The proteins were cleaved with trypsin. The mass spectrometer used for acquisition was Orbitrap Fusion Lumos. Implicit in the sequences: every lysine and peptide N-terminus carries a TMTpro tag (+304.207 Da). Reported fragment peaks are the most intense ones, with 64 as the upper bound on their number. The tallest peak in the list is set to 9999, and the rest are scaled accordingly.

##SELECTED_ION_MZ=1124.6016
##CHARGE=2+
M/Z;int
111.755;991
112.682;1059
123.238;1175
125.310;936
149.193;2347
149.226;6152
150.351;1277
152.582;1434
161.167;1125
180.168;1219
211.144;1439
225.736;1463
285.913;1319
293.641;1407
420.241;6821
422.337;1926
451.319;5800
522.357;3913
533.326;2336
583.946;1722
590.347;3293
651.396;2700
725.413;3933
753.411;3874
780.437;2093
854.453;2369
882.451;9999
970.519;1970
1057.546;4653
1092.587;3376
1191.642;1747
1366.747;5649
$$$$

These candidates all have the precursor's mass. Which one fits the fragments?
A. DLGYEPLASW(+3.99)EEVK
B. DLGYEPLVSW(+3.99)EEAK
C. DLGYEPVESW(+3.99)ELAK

B: DLGYEPLVSW(+3.99)EEAK. Matched b and y ion counts: 8 for A, 14 for B and 8 for C.

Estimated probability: 0.90
Matched peaks: int PL 211.14 | b1 420.24 | y1 451.32 | y2 522.36 | b2 533.33 | b3 590.35 | y3 651.40 | a4 725.41 | b4 753.41 | y4 780.44 | a5 854.45 | b5 882.45 | y5 970.52 | y6 1057.55 | b7 1092.59 | b8 1191.64 | y9 1366.75